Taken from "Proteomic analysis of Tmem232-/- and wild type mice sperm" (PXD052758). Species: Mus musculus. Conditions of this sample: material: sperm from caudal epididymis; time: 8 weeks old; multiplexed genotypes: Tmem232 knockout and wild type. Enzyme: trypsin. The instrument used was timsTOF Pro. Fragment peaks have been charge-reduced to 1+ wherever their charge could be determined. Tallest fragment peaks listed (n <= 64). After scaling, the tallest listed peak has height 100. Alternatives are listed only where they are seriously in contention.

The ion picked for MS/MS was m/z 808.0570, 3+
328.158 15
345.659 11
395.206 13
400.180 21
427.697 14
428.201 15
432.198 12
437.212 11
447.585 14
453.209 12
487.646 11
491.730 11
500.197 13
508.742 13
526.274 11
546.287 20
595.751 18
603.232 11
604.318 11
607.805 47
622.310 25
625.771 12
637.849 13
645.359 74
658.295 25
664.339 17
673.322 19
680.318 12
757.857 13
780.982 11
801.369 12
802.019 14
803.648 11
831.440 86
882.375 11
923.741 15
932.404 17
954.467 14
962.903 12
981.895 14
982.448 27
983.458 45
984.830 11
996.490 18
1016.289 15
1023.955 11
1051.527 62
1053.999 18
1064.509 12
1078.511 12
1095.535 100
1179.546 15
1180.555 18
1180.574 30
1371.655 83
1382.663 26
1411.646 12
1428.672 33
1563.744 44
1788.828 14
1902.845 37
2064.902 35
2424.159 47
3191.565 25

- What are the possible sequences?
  {"FFHLDHGQLFEGYWVDNVAK": 0.99}

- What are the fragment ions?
  * 546.287 = y5+
* 645.359 = y6+
* 831.440 = y7+
* 1051.527 = y9+
* 526.274 = y9++
* 1180.555 = y10+
* 1064.509 = y18++
* 432.198 = b3+
* 427.697 = b7++
* 982.448 = b8+
* 491.730 = b8++
* 1095.535 = b9+
* 1371.655 = b11+
* 1428.672 = b12+
* 1078.511 = b9-NH3+
* 1411.646 = b12-NH3+
* 400.180 = internal DNVA
* 428.201 = b7++ 13C

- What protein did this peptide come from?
  MORN repeat-containing protein 3 (Morn3, Q8C5T4), residues 175 to 194.

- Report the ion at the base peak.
  The peak at m/z 1095.535 belongs to b9+, i.e. the first 9 residues (FFHLDHGQL), charge 1+.

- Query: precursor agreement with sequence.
  Compared with the calculated m/z (808.0587), the error amounts to -2.1 ppm.

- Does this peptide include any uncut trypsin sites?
  None were missed.